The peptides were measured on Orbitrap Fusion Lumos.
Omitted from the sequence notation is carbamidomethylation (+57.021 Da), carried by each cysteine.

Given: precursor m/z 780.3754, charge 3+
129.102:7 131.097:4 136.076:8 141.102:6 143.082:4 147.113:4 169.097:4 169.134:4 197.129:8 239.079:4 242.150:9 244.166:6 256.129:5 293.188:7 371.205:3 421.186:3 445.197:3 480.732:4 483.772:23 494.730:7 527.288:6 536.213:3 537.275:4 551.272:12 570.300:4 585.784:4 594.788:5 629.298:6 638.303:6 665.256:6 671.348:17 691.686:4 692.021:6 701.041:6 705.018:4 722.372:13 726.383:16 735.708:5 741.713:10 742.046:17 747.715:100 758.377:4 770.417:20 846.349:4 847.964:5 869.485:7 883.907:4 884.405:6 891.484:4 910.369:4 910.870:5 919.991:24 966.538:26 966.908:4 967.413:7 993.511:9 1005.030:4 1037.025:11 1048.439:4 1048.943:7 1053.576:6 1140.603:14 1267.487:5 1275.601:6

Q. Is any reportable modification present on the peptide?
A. Yes, this peptide has phosphorylation on S1 and oxidation on M4.

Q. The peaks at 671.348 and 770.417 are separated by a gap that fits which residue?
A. The difference is 99.069, which corresponds to valine (V), residue mass 99.068.

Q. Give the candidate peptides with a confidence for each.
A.
* S(+79.97)VSM(+15.99)GSADRVLSSPVVTQASHK, fairly confident
* SVS(+79.97)M(+15.99)GSADRVLSSPVVTQASHK, doubtful

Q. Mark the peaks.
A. y_1-18 = 129.102 | y_1 = 147.113 | b_2-98 = 169.097 | internal-PV-28 = 169.134 | internal-PV = 197.129 | a_2 = 239.079 | b_3-98 = 256.129 | y_3 = 371.205 | b_9-98^2 = 445.197 | y_9^2 = 483.772 | b_10-98^2 = 494.730 | y_10^2 = 527.288 | b_11-98^2 = 551.272 | y_5 = 570.300 | b_12-98^2 = 594.788 | b_13-98^2 = 638.303 | y_6 = 671.348 | y_20^3 = 691.686 | y_20^3+i = 692.021 | parent-98^3 = 747.715 | y_7 = 770.417 | y_16^2 = 847.964 | y_8 = 869.485 | y_17^2 = 891.484 | y_18^2 = 919.991 | y_9 = 966.538 | y_19^2 = 993.511 | y_20-64^2 = 1005.030 | y_20^2 = 1037.025 | y_10 = 1053.576 | y_11 = 1140.603 | b_13-98 = 1275.601